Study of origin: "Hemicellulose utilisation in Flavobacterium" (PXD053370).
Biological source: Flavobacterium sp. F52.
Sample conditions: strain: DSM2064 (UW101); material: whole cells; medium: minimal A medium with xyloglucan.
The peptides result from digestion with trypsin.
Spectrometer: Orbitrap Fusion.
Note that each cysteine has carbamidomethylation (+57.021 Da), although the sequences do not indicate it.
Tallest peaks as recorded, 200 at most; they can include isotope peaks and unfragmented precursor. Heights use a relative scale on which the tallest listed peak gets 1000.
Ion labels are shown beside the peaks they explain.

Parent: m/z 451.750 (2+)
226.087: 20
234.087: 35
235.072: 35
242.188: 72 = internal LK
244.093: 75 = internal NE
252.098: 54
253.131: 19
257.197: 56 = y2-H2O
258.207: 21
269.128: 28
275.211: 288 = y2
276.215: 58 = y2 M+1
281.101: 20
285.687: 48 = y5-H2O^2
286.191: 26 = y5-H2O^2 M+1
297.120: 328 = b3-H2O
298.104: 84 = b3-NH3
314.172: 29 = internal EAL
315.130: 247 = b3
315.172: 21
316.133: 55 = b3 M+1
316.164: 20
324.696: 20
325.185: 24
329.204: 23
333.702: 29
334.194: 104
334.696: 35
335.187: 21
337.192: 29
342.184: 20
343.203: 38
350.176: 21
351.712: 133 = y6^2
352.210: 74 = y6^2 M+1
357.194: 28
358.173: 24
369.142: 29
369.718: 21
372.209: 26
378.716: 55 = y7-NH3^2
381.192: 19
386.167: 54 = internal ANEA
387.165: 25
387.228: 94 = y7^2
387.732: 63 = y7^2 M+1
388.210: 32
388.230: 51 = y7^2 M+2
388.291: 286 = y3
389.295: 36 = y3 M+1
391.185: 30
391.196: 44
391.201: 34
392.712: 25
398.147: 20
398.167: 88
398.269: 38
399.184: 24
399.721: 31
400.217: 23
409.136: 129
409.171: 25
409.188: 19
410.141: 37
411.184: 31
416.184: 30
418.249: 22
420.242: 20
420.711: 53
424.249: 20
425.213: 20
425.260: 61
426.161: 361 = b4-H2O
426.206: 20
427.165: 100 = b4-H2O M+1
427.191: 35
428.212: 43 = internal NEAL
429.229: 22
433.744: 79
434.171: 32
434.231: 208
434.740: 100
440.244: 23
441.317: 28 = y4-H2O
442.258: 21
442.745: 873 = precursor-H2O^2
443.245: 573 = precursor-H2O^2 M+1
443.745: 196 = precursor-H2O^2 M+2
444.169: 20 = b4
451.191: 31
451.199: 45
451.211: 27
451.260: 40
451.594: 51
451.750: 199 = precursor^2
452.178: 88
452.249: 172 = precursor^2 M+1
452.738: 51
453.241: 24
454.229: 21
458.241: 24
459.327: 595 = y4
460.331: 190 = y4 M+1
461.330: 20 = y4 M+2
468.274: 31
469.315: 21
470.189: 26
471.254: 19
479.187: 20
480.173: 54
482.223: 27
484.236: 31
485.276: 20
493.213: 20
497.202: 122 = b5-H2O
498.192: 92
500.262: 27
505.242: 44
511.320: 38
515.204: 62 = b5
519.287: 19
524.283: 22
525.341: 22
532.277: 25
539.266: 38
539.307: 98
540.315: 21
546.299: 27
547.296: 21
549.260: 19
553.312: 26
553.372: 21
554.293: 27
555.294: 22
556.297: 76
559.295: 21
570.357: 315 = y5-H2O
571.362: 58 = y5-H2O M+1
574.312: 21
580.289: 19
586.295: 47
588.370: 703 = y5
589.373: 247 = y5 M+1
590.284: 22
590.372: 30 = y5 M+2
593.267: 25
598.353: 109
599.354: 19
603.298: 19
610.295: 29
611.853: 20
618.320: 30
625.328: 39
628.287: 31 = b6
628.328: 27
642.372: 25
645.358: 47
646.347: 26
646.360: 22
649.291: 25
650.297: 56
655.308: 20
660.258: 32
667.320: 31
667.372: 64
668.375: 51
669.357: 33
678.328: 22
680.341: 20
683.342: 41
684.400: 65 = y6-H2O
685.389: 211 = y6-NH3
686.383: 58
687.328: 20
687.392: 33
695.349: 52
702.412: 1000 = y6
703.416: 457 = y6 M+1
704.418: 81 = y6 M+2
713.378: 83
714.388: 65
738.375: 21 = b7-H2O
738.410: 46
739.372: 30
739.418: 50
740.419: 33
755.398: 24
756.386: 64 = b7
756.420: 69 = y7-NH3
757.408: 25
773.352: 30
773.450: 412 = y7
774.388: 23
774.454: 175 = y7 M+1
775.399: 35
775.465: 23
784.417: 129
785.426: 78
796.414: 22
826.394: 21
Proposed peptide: EANEALKK
Conf.: firm
Mods: none
Elemental formula: C38H67N11O14
Theoretical neutral mass: 901.4869 Da
Explained intensity: 64%
Cleavages seen: 7 of 7
Peptide ends: one end was not made by the enzyme